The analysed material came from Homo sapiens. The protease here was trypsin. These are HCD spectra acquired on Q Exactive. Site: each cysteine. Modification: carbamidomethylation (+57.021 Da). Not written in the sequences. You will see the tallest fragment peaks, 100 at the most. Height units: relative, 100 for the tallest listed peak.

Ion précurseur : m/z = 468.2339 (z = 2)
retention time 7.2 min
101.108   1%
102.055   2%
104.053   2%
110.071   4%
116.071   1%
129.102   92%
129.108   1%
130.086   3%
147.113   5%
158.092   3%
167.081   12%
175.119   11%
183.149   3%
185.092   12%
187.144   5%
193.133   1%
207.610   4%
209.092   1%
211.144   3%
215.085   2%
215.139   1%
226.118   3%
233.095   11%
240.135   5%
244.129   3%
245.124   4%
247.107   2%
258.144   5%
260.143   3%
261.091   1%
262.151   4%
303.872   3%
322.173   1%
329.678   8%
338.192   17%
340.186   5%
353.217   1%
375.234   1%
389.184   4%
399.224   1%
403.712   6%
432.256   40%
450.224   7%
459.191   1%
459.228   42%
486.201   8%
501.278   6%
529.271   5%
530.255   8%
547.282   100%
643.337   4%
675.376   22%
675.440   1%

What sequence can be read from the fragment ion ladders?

Neutral mass 934.453 Da (precursor m/z 468.2339, 2+).

Here is the y series, read from the C-terminus and starting from water plus a proton (19.018):
y1 175.119: +156.101 = R
y2 262.151: +87.032 = S
y3 375.234: +113.083 = L/I
y4 432.256: +57.022 = G
y5 547.282: +115.026 = a mass that would fit D
y6 675.376: +128.094 = K
What is left from the last y ion to MH+: 260.08 = possibly E + M (order not shown)

b ladder (N-terminus first), start = proton (1.007):
b2 261.091: +260.084 = possibly E + M (order not shown)
b3 389.184: +128.093 = K

The steps fix <260.084>K<115.026>GLSR, where a mass stands for residues that they leave open. I and L are not distinguished.

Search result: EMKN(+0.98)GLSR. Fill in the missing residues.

260.084 Da is EM, whose residues add up to 260.083.
115.026 Da is N(+0.98), whose residues add up to 115.027.
The peptide's calculated mass is 934.454 Da.

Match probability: 99%
Labelled peaks: 101.108 -> Imm-K, 102.055 -> a1, 104.053 -> Imm-M, 158.092 -> y1-NH3, 175.119 -> y1, 233.095 -> a2, 240.135 -> GLS-H2O internal, 244.129 -> KN(+0.98) internal, 245.124 -> y2-NH3, 258.144 -> GLS internal, 260.143 -> MK internal, 261.091 -> b2, 262.151 -> y2, 329.678 -> y6-NH3(2+), 338.192 -> y6(2+), 375.234 -> y3, 389.184 -> b3, 403.712 -> y7(2+), 432.256 -> y4, 459.228 -> precursor-H2O(2+), 486.201 -> b4-H2O, 529.271 -> y5-H2O, 530.255 -> y5-NH3, 547.282 -> y5, 675.376 -> y6